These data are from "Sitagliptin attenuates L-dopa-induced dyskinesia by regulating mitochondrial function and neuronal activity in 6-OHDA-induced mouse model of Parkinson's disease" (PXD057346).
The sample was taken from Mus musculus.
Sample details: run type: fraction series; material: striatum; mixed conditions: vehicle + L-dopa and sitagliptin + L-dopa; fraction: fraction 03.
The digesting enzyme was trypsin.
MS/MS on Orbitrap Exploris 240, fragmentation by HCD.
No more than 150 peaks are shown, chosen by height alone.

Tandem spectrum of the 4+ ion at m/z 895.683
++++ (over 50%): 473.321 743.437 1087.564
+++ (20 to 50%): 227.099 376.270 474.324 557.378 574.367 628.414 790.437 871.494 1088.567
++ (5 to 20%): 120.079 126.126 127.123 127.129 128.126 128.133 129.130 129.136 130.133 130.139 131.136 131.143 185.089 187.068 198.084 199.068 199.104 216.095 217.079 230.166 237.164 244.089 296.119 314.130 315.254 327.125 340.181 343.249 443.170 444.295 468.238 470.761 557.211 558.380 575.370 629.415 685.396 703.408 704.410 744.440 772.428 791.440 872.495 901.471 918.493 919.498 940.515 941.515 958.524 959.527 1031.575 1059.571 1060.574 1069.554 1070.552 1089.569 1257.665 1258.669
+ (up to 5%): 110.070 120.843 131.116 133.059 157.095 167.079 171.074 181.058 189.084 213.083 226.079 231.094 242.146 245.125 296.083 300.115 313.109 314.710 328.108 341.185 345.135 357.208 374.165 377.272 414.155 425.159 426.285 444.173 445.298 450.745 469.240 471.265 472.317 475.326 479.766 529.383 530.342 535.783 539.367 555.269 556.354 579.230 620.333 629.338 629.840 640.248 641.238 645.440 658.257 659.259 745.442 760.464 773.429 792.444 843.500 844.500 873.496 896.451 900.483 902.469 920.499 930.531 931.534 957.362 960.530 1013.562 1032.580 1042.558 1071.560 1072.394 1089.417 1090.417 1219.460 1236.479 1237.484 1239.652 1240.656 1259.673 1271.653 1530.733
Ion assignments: 473.321 (y2), 1087.564 (b8), 743.437 (b5), 790.437 (y5), 628.414 (b4), 1088.567 (b8 M+1), 557.378 (b3), 227.099 (internal EP), 574.367 (y3), 871.494 (b6), 376.270 (y1), 474.324 (y2 M+1), 230.166 (tag ion), 744.440 (b5 M+1), 958.524 (b7), 444.295 (b2), 791.440 (y5 M+1), 129.130 (reporter), 703.408 (y4), 120.079 (imm. F), 1257.665 (y9), 940.515 (b7-H2O), 1059.571 (a8), 128.133 (reporter), 1069.554 (b8-H2O), 629.415 (b4 M+1), 872.495 (b6 M+1), 959.527 (b7 M+1), 443.170 (internal EPSE), 1258.669 (y9 M+1), 130.133 (reporter), 217.079 (internal SE), 918.493 (y6), 131.143 (reporter), 343.249 (b1), 128.126 (reporter), 126.126 (reporter), 199.104 (internal TP), 129.136 (reporter), 127.129 (reporter), 130.139 (reporter), 127.123 (reporter), 558.380 (b3 M+1), 340.181 (internal PEL), 131.136 (reporter), 575.370 (y3 M+1), 468.238 (internal PELQ), 1089.569 (b8 M+2), 772.428 (y5-H2O), 1070.552 (b8-H2O M+1), 199.068 (internal SE-H2O), 557.211 (internal PSEEN), 296.119 (internal SEP-H2O), 244.089 (internal DQ), 941.515 (b7-H2O M+1), 314.130 (internal SEP), 1031.575 (y7), 704.410 (y4 M+1), 198.084 (internal QS-H2O), 216.095 (internal QS), 1060.574 (a8 M+1), 901.471 (y6-NH3), 187.068 (internal AD), 185.089 (internal PS), 685.396 (y4-H2O), 919.498 (y6 M+1), 327.125 (internal QSE-H2O), 315.254 (a1), 237.164 (y2++), 1240.656 (y9-H2O M+1), 242.146 (internal LQ), 629.338 (y9++), 843.500 (a6), 900.483 (y6-H2O), 377.272 (y1 M+1), 529.383 (a3), 345.135 (internal QSE), 745.442 (b5 M+2), 189.084 (internal TS), 1239.652 (y9-H2O), 445.298 (b2 M+1), 171.074 (internal TS-H2O), 167.079 (internal PS-H2O), 792.444 (y5 M+2), 556.354 (y3-H2O), 658.257 (internal PSEENT), 773.429 (y5-H2O M+1), 157.095 (internal PS-CO), 902.469 (y6-NH3 M+1), 374.165 (internal FPE), 930.531 (a7), 629.840 (y9++ M+1), 1071.560 (b8-H2O M+2), 539.367 (b3-H2O), 1032.580 (y7 M+1), 1259.673 (y9 M+2), 555.269 (internal PELQS), 469.240 (internal PELQ M+1), 231.094 (internal TE), 960.530 (b7 M+2), 475.326 (y2 M+2), 931.534 (a7 M+1), 426.285 (b2-H2O), 659.259 (internal PSEENT M+1), 873.496 (b6 M+2), 1271.653 (b10), 213.083 (internal TE-H2O), 444.173 (internal EPSE M+1), 341.185 (internal PEL M+1), 620.333 (y9-H2O++), 1013.562 (y7-H2O), 450.745 (y6-H2O++), 844.500 (a6 M+1), 245.125 (internal FP), 920.499 (y6 M+2)
Interpretation: [+229.1629]-ITIADQSEPSEENTSTENFPELQSETPK[+229.1629]
Reliability: 99%
PTMs: a TMT 6/10/11-plex tag on the N-terminus and a TMT 6/10/11-plex tag on K28
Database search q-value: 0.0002
Protein match: DNA-directed RNA polymerase II subunit GRINL1A (Polr2m, Q6P6I6)
Position in protein: 198-225
Precursor neutral mass: 3578.703 Da
Order not fixed by the main ion series: P9-S10, E11-F19, P20-E21